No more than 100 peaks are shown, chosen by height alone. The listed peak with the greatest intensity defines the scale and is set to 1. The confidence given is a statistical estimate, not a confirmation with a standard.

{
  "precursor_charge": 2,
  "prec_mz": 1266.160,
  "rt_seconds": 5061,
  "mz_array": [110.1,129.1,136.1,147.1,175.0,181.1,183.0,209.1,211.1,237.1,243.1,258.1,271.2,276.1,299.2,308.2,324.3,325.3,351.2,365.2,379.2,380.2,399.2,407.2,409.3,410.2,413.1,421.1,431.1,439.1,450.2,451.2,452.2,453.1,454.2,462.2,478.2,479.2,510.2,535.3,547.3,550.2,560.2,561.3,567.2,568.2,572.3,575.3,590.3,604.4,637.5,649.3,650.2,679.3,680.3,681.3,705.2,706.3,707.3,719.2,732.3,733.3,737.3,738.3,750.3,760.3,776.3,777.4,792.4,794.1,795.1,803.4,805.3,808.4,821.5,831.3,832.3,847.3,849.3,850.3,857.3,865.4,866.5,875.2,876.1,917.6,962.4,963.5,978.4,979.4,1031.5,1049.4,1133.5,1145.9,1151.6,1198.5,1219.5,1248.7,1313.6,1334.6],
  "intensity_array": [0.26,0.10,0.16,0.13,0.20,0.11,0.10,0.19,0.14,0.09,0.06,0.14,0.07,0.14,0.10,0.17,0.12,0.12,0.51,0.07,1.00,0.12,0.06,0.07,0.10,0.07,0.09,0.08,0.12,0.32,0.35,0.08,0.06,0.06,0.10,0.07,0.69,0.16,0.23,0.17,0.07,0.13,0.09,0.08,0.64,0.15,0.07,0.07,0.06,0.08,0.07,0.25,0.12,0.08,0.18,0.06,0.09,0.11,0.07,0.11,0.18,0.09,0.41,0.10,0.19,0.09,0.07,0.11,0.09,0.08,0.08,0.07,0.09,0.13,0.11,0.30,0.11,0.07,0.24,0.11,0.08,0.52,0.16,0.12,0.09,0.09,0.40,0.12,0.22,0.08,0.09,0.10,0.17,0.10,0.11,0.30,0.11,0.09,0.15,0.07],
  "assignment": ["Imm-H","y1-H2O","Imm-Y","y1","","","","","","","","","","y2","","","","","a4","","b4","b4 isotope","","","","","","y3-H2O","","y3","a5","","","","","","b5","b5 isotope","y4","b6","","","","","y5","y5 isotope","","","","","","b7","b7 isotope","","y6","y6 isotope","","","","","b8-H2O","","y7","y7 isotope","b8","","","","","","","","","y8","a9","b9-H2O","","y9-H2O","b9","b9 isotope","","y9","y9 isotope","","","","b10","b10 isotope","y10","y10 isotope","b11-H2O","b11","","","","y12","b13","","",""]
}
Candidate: AVAHVGNTVISGLNGYIGAGIGAYEK (0.90)
PTMs: none
Calculated monoisotopic mass: 2530.3180 Da
Matched intensity: 63%
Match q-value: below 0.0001
Protein match: Uncharacterized protein (SPN3US_0053, G5DEE6)
Species: Salmonella phage
Precursor neutral mass: 2530.305 Da

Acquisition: Organism of origin: Salmonella phage SPN3US. The sample: material: cells; medium: M9CA medium with glucose. Digestion protease: trypsin. Mass spectrometer: Orbitrap Fusion Lumos. Fragments were measured at unit resolution, so match them within 0.5 m/z.